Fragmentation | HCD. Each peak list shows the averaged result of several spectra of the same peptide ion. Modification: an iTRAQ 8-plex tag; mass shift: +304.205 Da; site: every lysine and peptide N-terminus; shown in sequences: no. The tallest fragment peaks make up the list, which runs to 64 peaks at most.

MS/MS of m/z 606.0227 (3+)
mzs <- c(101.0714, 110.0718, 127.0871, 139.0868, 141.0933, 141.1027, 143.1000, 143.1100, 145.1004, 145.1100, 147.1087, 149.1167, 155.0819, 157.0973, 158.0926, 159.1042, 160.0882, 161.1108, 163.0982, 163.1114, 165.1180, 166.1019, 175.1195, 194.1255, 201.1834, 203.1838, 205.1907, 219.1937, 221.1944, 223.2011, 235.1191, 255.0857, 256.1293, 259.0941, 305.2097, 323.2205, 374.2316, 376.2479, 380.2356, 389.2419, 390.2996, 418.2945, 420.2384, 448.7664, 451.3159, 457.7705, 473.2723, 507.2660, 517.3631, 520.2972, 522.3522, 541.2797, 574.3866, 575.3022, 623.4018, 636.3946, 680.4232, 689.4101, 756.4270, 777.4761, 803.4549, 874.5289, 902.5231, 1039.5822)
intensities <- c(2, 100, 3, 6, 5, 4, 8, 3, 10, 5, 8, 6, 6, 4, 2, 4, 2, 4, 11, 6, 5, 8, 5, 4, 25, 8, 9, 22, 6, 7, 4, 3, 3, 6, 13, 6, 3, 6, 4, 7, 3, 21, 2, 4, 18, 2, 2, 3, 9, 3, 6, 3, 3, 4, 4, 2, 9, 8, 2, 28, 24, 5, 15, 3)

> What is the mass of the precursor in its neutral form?
It is 1815.046 Da, since (m/z − 1.00728) × 3 gives that value.

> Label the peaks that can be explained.
immonium H 110.0718
internal PG-CO 127.0871
internal PG 155.0819
internal VG 157.0973
internal HP 235.1191
internal PGT 256.1293
tag ion 305.2097
y5-H2O++ 380.2356
y5++ 389.2419
a1 390.2996
b1 418.2945
y6-H2O++ 448.7664
y1 451.3159
y6++ 457.7705
b2 517.3631
b7++ 520.2972
y2 522.3522
b3 574.3866
y3 623.4018
y4 680.4232
b4 689.4101
y5 777.4761
b5 803.4549
a6 874.5289
b6 902.5231
b7 1039.5822

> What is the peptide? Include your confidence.
IVGN(+0.98)NVHPGTAK, good / IVGNN(+0.98)VHPGTAK, speculative
Too few site-determining ions to place the modification firmly.